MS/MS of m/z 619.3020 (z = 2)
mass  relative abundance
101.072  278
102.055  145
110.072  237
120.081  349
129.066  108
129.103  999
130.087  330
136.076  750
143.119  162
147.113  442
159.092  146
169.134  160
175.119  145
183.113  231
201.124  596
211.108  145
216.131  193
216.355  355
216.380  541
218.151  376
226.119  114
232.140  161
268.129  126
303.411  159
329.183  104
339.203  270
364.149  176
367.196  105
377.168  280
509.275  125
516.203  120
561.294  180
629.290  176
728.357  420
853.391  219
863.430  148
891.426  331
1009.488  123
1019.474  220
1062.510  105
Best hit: EVGVYEALKDD
Confidence: 80%
Fragment ions:
imm. Y 136.076
a2+ 201.124
y3+ 377.168
y7+ 853.391
y5+ 561.294
int. YEA 364.149
a1+ 102.055
b2-H2O+ 211.108
b3-H2O+ 268.129
y9+ 1009.488
b4-H2O+ 367.196

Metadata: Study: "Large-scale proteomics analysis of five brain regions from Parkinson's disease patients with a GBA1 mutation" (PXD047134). This one is from Homo sapiens. Recorded for this sample: material: brain tissue; clinical group: idiopathic Parkinson's disease. Protease: trypsin. Instrument used: Q Exactive HF. Fragmentation used: HCD.